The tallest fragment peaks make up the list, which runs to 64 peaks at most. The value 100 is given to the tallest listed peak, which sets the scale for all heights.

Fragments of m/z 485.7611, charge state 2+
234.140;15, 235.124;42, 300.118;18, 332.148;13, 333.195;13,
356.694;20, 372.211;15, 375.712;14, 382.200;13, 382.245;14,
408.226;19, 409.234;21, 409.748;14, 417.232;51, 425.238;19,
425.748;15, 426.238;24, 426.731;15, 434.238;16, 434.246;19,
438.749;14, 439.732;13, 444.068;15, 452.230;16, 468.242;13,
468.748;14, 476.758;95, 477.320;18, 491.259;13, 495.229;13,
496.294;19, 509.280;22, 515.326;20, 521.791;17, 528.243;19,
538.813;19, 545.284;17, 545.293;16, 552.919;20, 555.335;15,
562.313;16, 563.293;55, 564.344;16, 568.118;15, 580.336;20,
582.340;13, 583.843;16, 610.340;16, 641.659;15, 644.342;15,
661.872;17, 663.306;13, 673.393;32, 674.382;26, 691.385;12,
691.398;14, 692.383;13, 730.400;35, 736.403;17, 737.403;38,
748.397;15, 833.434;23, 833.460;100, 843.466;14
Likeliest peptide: HPNLTKGFG 0.99
Mods: none
Elemental formula: C44H67N13O12
Monoisotopic mass: 969.5032 Da
Error: +4.6 ppm
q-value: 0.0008
Precursor neutral mass: 969.508 Da
Residues whose order the peaks leave open: N3-L4, F8-G9
Peak labels:
234.140;15 none, 235.124;42 b2, 300.118;18 none, 332.148;13 none, 333.195;13 int(KGF),
356.694;20 none, 372.211;15 none, 375.712;14 none, 382.200;13 none, 382.245;14 none,
408.226;19 y4, 409.234;21 none, 409.748;14 none, 417.232;51 y8++, 425.238;19 none,
425.748;15 none, 426.238;24 int(PNLT), 426.731;15 none, 434.238;16 none, 434.246;19 none,
438.749;14 none, 439.732;13 b8-NH3++, 444.068;15 none, 452.230;16 none, 468.242;13 none,
468.748;14 none, 476.758;95 precursor-H2O++, 477.320;18 none, 491.259;13 y5-H2O, 495.229;13 none,
496.294;19 none, 509.280;22 y5, 515.326;20 none, 521.791;17 none, 528.243;19 none,
538.813;19 none, 545.284;17 b5-H2O, 545.293;16 none, 552.919;20 none, 555.335;15 none,
562.313;16 none, 563.293;55 b5, 564.344;16 none, 568.118;15 none, 580.336;20 none,
582.340;13 none, 583.843;16 none, 610.340;16 none, 641.659;15 none, 644.342;15 none,
661.872;17 none, 663.306;13 none, 673.393;32 b6-H2O, 674.382;26 none, 691.385;12 b6,
691.398;14 none, 692.383;13 none, 730.400;35 b7-H2O, 736.403;17 y7, 737.403;38 none,
748.397;15 b7, 833.434;23 none, 833.460;100 y8, 843.466;14 none

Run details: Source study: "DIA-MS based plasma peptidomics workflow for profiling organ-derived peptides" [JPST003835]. Sampled organism(s): Mus musculus. Sample details: material: liver; extract: endogenous peptide extract. No protease was used to prepare these peptides. The peptides were measured on timsTOF HT.